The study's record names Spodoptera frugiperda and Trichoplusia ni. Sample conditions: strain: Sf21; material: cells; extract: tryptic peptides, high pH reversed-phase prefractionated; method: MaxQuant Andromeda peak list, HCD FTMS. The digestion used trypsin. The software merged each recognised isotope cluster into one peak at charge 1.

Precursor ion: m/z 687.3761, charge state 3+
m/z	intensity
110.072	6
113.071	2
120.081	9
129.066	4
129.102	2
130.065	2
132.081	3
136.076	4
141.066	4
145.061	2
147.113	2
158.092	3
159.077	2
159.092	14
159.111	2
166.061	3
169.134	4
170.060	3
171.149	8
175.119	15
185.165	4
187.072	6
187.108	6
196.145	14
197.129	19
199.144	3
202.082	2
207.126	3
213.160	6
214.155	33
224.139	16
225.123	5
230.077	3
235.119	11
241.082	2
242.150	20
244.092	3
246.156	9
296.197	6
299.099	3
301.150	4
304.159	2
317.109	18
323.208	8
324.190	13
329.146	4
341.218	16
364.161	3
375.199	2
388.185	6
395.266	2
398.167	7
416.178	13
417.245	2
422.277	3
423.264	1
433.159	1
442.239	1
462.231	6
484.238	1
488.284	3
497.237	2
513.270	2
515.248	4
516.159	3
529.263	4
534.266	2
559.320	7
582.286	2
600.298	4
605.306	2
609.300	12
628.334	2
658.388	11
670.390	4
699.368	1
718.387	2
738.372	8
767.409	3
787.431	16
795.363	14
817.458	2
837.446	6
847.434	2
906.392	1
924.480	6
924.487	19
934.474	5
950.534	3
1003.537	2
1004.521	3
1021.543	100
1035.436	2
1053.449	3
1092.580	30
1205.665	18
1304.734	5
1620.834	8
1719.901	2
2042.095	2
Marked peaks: [(175.119, "y1"), (304.159, "y2"), (417.245, "y3"), (488.284, "y4"), (559.320, "y5"), (658.388, "y6"), (787.431, "y7"), (924.487, "y8"), (1021.543, "y9"), (1092.580, "y10"), (1205.665, "y11"), (1304.734, "y12"), (767.409, "y15²⁺"), (1620.834, "y16"), (1719.901, "y17"), (242.150, "b2"), (341.218, "b3"), (158.092, "y1-NH3"), (1003.537, "y9-H2O"), (1004.521, "y9-NH3"), (224.139, "b2-H2O"), (225.123, "b2-NH3"), (323.208, "b3-H2O"), (324.190, "b3-NH3"), (422.277, "b4-H2O"), (423.264, "b4-NH3"), (738.372, "b8-H2O"), (837.446, "b9-H2O"), (950.534, "b10-H2O"), (214.155, "a2"), (145.061, "internal-SG"), (159.111, "internal-VS-CO"), (171.149, "internal-VV-CO"), (185.165, "internal-LV-CO"), (187.108, "internal-VS"), (199.144, "internal-VV"), (202.082, "internal-SGG"), (207.126, "internal-PH-CO"), (213.160, "internal-LV"), (230.077, "internal-GGD"), (235.119, "internal-PH"), (301.150, "internal-VSGG"), (317.109, "internal-SGGD"), (329.146, "internal-GGDV"), (364.161, "internal-PHE"), (534.266, "internal-PHEVA"), (605.306, "internal-PHEVAA"), (110.072, "imm(H)")]
Interpretation: QLVVSGGDVLAPHEVAALER 0.99
Theoretical neutral mass: 2059.1062 Da | Precursor mass error: +0.1 ppm | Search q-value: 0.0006 | Neutral mass: 2059.106 Da